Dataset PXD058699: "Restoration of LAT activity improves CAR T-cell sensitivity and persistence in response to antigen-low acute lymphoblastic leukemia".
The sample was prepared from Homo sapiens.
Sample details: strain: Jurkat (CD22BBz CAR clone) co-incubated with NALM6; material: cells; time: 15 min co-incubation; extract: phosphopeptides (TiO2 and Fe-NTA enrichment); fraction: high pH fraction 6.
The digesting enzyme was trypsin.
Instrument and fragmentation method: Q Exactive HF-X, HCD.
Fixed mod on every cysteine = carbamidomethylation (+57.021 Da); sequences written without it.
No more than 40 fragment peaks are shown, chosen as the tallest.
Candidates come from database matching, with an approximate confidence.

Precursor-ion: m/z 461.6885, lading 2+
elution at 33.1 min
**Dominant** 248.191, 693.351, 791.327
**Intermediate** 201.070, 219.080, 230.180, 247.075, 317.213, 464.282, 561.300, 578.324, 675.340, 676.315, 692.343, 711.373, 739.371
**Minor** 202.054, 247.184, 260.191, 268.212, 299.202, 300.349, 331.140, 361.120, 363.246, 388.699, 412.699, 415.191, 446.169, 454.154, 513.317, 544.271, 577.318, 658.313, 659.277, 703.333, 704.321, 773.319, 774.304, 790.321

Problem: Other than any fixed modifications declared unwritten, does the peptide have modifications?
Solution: Yes, the peptide is modified: phosphorylation on S5 and a SILAC label on K7.

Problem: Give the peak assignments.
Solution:
248.191: y2+
415.191: y3+
791.327: y6+
247.075: b2+
361.120: b3+
230.180: y2-H2O+
317.213: y3-H3PO4+
464.282: y4-H3PO4+
578.324: y5-H3PO4+
659.277: y5-NH3+
693.351: y6-H3PO4+
773.319: y6-H2O+
774.304: y6-NH3+
219.080: a2+
412.699: parent-H3PO4++

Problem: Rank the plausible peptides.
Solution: MDNFS[Phospho]PK[Label:2H(4)]
Assignment confidence: 0.99

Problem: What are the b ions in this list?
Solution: b2 and b3.

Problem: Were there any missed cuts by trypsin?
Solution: None were missed.